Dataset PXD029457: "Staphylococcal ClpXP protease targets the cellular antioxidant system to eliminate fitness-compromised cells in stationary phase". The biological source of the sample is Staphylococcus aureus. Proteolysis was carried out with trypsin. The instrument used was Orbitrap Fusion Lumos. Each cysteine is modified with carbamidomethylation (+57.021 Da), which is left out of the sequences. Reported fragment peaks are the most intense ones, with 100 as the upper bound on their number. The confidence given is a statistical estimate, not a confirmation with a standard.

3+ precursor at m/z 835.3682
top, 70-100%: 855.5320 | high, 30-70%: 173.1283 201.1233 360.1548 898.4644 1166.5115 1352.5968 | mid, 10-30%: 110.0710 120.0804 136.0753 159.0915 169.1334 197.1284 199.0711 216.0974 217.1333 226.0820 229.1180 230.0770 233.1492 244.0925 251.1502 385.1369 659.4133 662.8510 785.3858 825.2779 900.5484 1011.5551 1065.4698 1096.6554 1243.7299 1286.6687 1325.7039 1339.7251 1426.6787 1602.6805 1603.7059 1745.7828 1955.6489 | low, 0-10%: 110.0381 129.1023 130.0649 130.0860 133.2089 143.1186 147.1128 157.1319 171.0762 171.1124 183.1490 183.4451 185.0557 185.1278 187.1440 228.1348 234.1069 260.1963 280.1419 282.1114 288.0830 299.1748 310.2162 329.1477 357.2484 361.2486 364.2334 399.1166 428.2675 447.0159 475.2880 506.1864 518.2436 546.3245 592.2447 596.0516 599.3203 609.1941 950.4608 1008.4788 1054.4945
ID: NEPFDWLSYWTDECHYTLK
Posterior probability: 90%
Alternatives: none
Modifications: only the fixed ones | Matched intensity: 28% | Bond coverage: 8 of 18 | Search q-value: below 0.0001 | Neutral mass: 2503.083 Da | Order not shown by the fragments: N1-E2, P3-L7, S8-Y9, D12-Y16
Marked peaks: 1166.51 [y9], 1352.60 [y10], 360.15 [internal-PFD], 216.10 [a2], 120.08 [imm(F)], 159.09 [imm(W)], 1602.68 [y12], 136.08 [imm(Y)], 226.08 [b2-H2O], 244.09 [b2], 1065.47 [y8], 110.07 [imm(H)], 260.20 [y2], 129.10 [y1-H2O], 147.11 [y1], 130.09 [y1-NH3], 361.25 [y3]